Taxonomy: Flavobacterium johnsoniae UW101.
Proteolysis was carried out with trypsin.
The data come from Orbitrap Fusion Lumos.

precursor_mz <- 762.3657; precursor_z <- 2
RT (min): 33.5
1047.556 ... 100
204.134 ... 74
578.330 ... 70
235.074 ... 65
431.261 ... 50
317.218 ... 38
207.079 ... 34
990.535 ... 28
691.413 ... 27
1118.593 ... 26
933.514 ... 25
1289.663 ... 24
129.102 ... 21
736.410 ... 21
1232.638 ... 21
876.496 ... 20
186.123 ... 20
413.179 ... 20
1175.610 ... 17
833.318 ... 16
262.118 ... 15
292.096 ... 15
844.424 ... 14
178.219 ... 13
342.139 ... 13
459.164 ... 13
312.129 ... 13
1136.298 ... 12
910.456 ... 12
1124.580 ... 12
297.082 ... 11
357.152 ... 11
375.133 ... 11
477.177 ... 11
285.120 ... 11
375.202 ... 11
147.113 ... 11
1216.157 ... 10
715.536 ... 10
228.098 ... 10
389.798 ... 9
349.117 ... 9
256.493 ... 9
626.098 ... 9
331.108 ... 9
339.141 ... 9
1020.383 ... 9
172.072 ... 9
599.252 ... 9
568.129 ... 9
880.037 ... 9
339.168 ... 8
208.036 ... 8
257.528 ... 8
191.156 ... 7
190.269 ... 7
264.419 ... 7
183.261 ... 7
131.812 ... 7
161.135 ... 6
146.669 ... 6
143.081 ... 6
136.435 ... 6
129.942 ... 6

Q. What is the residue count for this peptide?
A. It contains 17 residues.

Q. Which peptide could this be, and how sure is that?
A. M[Oxidation]SGGGAGGGGQIFNIGK
Probability correct: 0.99

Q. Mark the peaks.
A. 129.10 = y1-H2O, 147.11 = y1, 172.07 = int GGG, 186.12 = y2-H2O, 204.13 = y2, 207.08 = a2, 228.10 = b3-CH4SO, 235.07 = b2, 262.12 = int FN, 285.12 = b4-CH4SO, 292.10 = b3, 317.22 = y3, 331.11 = b4-H2O, 342.14 = b5-CH4SO, 349.12 = b4, 375.20 = int IFN, 413.18 = b6-CH4SO, 431.26 = y4, 459.16 = b6-H2O, 477.18 = b6, 578.33 = y5, 691.41 = y6, 833.32 = b11, 876.50 = y8, 933.51 = y9, 990.54 = y10, 1047.56 = y11, 1118.59 = y12, 1175.61 = y13, 1232.64 = y14, 1289.66 = y15

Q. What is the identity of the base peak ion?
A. The ion y11 accounts for m/z 1047.556: the last 11 residues (GGGGQIFNIGK), charge 1+.

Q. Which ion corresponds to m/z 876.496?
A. What appears at m/z 876.496 is y8, namely the last 8 residues (GQIFNIGK), charge 1+.

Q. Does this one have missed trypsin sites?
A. No missed cleavages.

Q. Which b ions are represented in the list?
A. b2, b3, b4, b6 and b11.